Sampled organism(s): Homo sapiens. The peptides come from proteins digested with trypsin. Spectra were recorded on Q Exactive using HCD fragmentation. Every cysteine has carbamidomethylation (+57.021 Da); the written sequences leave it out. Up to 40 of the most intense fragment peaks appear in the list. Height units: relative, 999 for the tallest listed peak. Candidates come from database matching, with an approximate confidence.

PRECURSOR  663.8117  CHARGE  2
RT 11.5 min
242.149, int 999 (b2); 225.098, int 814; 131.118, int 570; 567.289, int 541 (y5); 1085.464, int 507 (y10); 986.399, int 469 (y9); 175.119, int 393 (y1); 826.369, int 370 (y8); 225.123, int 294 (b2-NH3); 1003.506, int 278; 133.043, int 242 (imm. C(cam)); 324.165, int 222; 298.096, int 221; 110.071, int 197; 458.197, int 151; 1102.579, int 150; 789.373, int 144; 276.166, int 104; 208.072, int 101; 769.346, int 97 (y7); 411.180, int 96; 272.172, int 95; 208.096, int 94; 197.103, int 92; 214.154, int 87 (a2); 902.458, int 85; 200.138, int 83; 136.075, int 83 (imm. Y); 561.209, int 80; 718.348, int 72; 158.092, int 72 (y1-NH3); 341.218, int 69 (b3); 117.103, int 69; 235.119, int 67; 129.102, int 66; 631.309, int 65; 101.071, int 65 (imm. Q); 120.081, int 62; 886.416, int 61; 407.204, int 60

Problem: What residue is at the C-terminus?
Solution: R, that is, arginine.

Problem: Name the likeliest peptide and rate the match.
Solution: LQVCGSDGATYR (99%)